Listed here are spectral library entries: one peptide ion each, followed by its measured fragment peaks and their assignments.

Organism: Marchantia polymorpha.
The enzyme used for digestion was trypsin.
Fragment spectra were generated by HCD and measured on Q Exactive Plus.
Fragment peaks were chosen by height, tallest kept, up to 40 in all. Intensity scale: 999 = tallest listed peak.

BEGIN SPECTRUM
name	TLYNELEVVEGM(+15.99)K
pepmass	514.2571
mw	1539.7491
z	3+
#, mass, relative abundance, label
1, 102.055, 676, imm E
2, 120.081, 255, 
3, 129.102, 282, y1-H2O
4, 130.086, 126, y1-NH3
5, 136.075, 666, imm Y
6, 147.112, 256, y1
7, 171.148, 223, 
8, 187.143, 999, a2
9, 201.123, 209, int(EV-CO)
10, 215.138, 428, b2
11, 229.117, 186, int(EV)
12, 243.133, 125, int(EL)
13, 244.092, 233, int(NE)
14, 278.113, 318, int(YN)
15, 286.139, 112, int(VEG)
16, 287.171, 361, y3-CH4SO
17, 290.143, 136, y5++
18, 351.169, 675, y3
19, 357.176, 111, int(NEL)
20, 398.202, 335, 
21, 407.154, 401, int(YNE)
22, 416.213, 475, y4-CH4SO
23, 462.200, 228, y4-H2O
24, 475.216, 135, b4-NH3
25, 480.210, 819, y4
26, 492.244, 147, b4
27, 520.240, 142, int(LYNE)
28, 579.278, 994, y5
29, 603.274, 178, b5-H2O
30, 604.258, 156, b5-NH3
31, 614.347, 468, y6-CH4SO
32, 621.285, 579, b5
33, 678.347, 523, y6
34, 725.378, 127, 
35, 734.370, 111, b6
36, 743.389, 331, y7-CH4SO
37, 789.375, 133, y7-H2O
38, 807.388, 410, y7
39, 845.397, 108, b7-H2O
40, 863.401, 151, 
END SPECTRUM
Assignment confidence: 0.99

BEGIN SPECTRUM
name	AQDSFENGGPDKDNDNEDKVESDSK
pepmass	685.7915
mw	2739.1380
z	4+
#, mass, relative abundance, label
1, 120.081, 613, imm F
2, 129.102, 459, y1-H2O
3, 147.113, 172, y1
4, 166.049, 232, 
5, 183.076, 564, b2-NH3
6, 200.102, 690, b2
7, 207.112, 145, 
8, 216.134, 111, y2-H2O
9, 234.144, 999, y2
10, 244.091, 126, int(QD)
11, 277.118, 111, int(FE)
12, 315.129, 120, b3
13, 332.124, 170, 
14, 436.204, 154, y4
15, 540.301, 171, 
16, 557.291, 114, 
17, 557.792, 149, 
18, 565.245, 150, y5
19, 573.324, 151, 
20, 575.764, 123, y10++
21, 663.778, 132, 
22, 664.311, 181, y6
23, 668.399, 294, 
24, 688.297, 121, y19+++
25, 690.300, 121, y12++
26, 725.641, 146, 
27, 731.311, 218, y20+++
28, 780.336, 157, y21+++
29, 809.343, 233, y22+++
30, 841.683, 125, 
31, 847.685, 539, y23+++
32, 884.696, 171, 
33, 917.895, 108, y16++
34, 946.411, 120, y17++
35, 974.921, 200, y18++
36, 1023.427, 141, y19-NH3++
37, 1031.941, 209, y19++
38, 1096.462, 104, y20++
39, 1113.576, 186, 
40, 1154.455, 147, 
END SPECTRUM
Assignment confidence: 0.99

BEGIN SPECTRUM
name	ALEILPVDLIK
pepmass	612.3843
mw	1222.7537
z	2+
#, mass, relative abundance, label
1, 101.071, 51, 
2, 102.055, 74, imm E
3, 120.080, 120, 
4, 129.102, 77, y1-H2O
5, 133.086, 91, 
6, 136.075, 152, 
7, 147.112, 123, y1
8, 157.133, 840, a2
9, 183.149, 57, 
10, 185.128, 853, b2
11, 197.128, 73, int(PV)
12, 201.123, 51, 
13, 215.138, 212, int(LE-CO)
14, 233.128, 64, 
15, 243.133, 195, int(LE)
16, 260.196, 53, y2
17, 282.180, 67, 
18, 312.154, 182, int(PVD)
19, 314.170, 592, b3
20, 342.718, 121, y6++
21, 355.069, 94, 
22, 356.217, 81, int(LEI)
23, 357.067, 168, 
24, 373.280, 72, y3
25, 397.244, 74, 
26, 399.259, 117, y7++
27, 425.237, 327, int(LPVD)
28, 427.255, 215, b4
29, 488.306, 86, y4
30, 510.328, 60, 
31, 538.323, 190, int(PVDLI)
32, 541.368, 100, 
33, 651.406, 73, 
34, 672.408, 81, 
35, 684.427, 999, y6
36, 733.352, 52, 
37, 797.510, 483, y7
38, 910.593, 281, y8
39, 1021.615, 73, 
40, 1039.634, 275, y9
END SPECTRUM
Assignment confidence: 0.99